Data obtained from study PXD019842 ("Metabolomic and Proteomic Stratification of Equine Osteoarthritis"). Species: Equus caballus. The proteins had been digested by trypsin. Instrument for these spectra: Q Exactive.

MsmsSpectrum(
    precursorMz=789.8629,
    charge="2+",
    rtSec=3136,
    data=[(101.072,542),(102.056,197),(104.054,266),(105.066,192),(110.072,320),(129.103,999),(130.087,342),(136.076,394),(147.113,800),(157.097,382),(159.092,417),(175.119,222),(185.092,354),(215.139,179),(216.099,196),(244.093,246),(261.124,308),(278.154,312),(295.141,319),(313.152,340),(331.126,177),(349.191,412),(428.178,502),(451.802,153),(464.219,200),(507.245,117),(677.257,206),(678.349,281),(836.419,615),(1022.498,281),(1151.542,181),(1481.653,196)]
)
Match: PSQDEWGTTLDAMK (99%)
PTMs: none
Molecular formula: C67H103N17O25S
Precursor error: +5.1 ppm
Explained intensity: 85%
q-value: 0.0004
Order taken from the database: G7-T8, T9-L10
Peak identities: [(101.072, "immonium Q"), (102.056, "immonium E"), (104.054, "immonium M"), (129.103, "y1-H2O"), (130.087, "y1-NH3"), (147.113, "y1"), (157.097, "a2"), (159.092, "immonium W"), (185.092, "b2"), (215.139, "internal-TL"), (216.099, "internal-SQ"), (244.093, "internal-QD"), (261.124, "y2-NH3"), (278.154, "y2"), (295.141, "b3-H2O"), (313.152, "b3"), (331.126, "internal-SQD"), (349.191, "y3"), (428.178, "b4"), (464.219, "y4"), (678.349, "y6"), (836.419, "y8"), (1022.498, "y9"), (1151.542, "y10"), (1481.653, "y13")]